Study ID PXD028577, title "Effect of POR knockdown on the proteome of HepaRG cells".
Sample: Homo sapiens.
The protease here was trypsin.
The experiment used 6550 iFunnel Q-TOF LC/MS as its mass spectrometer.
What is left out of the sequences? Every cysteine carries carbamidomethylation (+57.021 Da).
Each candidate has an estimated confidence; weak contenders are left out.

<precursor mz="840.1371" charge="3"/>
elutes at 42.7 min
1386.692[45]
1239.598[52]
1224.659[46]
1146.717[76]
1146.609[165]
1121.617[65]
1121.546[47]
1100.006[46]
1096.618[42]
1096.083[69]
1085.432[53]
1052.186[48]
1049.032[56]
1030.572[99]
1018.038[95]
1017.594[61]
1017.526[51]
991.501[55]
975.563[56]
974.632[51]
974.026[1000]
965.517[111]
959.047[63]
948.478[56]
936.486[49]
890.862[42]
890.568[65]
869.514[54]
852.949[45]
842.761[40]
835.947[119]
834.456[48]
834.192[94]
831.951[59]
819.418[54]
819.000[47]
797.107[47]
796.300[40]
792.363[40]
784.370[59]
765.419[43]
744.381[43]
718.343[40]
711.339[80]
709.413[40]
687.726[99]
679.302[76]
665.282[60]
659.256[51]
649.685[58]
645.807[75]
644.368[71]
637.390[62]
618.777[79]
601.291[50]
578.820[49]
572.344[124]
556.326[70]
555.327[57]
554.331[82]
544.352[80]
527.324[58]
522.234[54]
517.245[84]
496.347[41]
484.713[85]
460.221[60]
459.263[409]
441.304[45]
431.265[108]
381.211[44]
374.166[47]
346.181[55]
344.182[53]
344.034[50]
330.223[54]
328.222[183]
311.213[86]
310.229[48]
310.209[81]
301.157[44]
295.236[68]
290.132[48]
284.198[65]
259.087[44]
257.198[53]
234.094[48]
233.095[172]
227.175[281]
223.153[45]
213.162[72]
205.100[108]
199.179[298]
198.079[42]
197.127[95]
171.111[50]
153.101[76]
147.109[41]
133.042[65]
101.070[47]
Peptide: IITMLPTSINAIEAYSGANGILKK
How sure: possible
Precursor neutral mass: 2517.389 Da
Marked peaks: 1121.62 y11, 974.03 y19^2, 1030.57 y20^2, 1096.08 y21^2, 1146.61 y22^2, 227.18 b2, 328.22 b3, 459.26 b4, 572.34 b5, 257.20 y2-H2O, 869.51 y9-H2O, 965.52 y19-NH3^2, 310.21 b3-H2O, 554.33 b5-H2O, 199.18 a2, 431.27 a4, 544.35 a5, 834.46 p-NH3^3, 284.20 int GIL